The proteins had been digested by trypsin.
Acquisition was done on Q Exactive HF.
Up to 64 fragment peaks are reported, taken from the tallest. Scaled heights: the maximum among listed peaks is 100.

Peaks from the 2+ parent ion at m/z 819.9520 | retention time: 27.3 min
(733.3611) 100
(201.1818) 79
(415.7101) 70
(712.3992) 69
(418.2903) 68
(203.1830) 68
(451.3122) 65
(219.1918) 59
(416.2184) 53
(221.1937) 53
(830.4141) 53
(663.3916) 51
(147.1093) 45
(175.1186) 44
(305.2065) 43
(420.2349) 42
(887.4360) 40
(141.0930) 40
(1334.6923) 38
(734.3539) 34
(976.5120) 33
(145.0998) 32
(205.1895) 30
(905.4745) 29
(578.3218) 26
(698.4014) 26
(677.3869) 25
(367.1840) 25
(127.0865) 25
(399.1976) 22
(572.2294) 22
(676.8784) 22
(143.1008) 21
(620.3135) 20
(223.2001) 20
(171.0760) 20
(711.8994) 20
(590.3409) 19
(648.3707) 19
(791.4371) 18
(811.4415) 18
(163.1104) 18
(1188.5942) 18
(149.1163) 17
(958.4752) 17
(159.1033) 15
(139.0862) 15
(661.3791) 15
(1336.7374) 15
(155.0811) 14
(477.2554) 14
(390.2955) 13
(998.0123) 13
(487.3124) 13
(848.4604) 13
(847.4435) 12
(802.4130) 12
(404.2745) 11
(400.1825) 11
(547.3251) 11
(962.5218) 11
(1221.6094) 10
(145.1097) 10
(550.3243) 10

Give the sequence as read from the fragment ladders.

The precursor has m/z 819.9520 and charge 2+, which gives a neutral mass of 1637.889 Da.

Reading the y ions from the C-terminus, with water plus a proton (19.018) as the start:
y1 451.3122: +432.2944 = K(+304.21)
y3 663.3916: +212.0794 = possibly D + P
y5 848.4604: +185.0688 = possibly A + N, or G + Q
y6 962.5218: +114.0614 = N
y8 1221.6094: +259.0876 = possibly C(+57.02) + V, or M + Q
Intact peptide (MH+) less the final y ion: 417.29 = L/I with the terminal +304.21

The b ions, taken from the N-terminus, build up from a proton (1.007):
b1 418.2903: +417.2830 = L/I with the terminal +304.21
b2 578.3218: +160.0315 = C(+57.02)
b3 677.3869: +99.0651 = V
b4 791.4371: +114.0502 = N
b5 905.4745: +114.0374 = N
b6 976.5120: +71.0375 = A
b8 1188.5942: +212.0822 = possibly D + P
The gap from the last b ion to the whole peptide (MH+, less water) is 432.29, which corresponds to K(+304.21)

So far the sequence reads (+304.21)-LC(+57.02)VNNA{212.0822}K(+304.21), with masses in place of the unread parts. Any L could be I.

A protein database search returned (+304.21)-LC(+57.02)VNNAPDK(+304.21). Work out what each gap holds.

PD weighs 212.080, for the gap of 212.0822.
Whole peptide: calculated 1637.902 Da, measured 1637.889.

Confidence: 99%
Fragment annotation:
390.2955  a1
399.1976  internal VNNA
416.2184  y5-NH3 2+
418.2903  b1
451.3122  y1
550.3243  a2
578.3218  b2
663.3916  y3
677.3869  b3
791.4371  b4
811.4415  precursor-NH3 2+
848.4604  y5
905.4745  b5
962.5218  y6
976.5120  b6
1188.5942  b8
1221.6094  y8